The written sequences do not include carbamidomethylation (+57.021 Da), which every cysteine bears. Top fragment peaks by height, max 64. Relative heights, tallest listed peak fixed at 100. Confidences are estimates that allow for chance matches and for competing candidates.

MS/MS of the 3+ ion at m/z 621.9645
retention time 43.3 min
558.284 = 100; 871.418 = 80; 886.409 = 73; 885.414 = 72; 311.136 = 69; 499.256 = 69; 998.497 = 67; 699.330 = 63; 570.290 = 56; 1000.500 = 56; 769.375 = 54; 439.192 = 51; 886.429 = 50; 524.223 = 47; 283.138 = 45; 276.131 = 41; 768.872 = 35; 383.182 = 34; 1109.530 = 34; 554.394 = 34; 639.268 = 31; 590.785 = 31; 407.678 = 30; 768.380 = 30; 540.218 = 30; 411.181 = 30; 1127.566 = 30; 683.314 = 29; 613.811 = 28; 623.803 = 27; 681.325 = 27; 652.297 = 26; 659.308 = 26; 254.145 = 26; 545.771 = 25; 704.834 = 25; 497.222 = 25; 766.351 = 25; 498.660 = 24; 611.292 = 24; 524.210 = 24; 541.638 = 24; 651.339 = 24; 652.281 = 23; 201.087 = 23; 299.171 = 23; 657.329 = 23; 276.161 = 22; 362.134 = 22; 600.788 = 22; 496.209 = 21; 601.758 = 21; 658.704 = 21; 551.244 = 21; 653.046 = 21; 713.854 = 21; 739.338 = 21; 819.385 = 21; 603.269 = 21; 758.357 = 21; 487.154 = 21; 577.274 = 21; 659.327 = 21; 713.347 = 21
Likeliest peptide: YFQEAVQLWEAHQSK, almost certain, 99%
Modified residues: none; Chemical formula: C86H122N22O25; Calculated mass: 1862.8951 Da; Explained intensity: 35%; Neutral mass: 1862.872 Da
Marked peaks: 283.14 a2+ | 311.14 b2+ | 439.19 b3+ | 499.26 y4+ | 570.29 y5+ | 639.27 b5+ | 681.33 y6-H2O+ | 699.33 y6+ | 704.83 y12-NH3++ | 713.35 y12++ | 713.85 y12++ isotope | 768.38 y13-H2O++ | 768.87 y13-NH3++ | 769.38 y13-NH3++ isotope | 885.41 y7+ | 998.50 y8+ | 1109.53 y9-NH3+

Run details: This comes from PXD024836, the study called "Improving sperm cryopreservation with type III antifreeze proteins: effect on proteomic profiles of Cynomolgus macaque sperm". Peptides were produced with trypsin as the protease. Acquired on timsTOF Pro.